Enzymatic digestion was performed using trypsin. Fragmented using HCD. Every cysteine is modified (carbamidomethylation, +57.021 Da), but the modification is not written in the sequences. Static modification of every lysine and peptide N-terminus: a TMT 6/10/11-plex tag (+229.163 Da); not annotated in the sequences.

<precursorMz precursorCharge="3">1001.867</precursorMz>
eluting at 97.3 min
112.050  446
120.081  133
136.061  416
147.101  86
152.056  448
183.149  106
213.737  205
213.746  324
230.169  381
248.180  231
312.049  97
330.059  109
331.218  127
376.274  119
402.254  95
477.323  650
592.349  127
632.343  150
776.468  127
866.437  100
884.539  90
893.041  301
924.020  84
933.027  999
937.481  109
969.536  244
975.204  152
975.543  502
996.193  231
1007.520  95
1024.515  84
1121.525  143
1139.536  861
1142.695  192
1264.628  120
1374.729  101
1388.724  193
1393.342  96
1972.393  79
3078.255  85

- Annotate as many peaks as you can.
  376.274 = y1 | 477.323 = y2 | 592.349 = y3 | 776.468 = y5 | 1142.695 = y9 | 933.027 = y14²⁺ | 331.218 = b1 | 402.254 = b2 | 632.343 = b4 | 866.437 = b6 | 937.481 = b7 | 1024.515 = b8 | 1139.536 = b9 | 924.020 = y14-H2O²⁺ | 1121.525 = b9-H2O | 996.193 = prec-NH3³⁺ | 120.081 = imm. F | 230.169 = tag ion

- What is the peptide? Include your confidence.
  {"TATESFASDPILY[+79.9663]RPVAVALDTK": "99%"}

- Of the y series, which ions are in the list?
  y1, y2, y3, y5, y9 and y14.

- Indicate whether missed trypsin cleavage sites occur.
  No, none.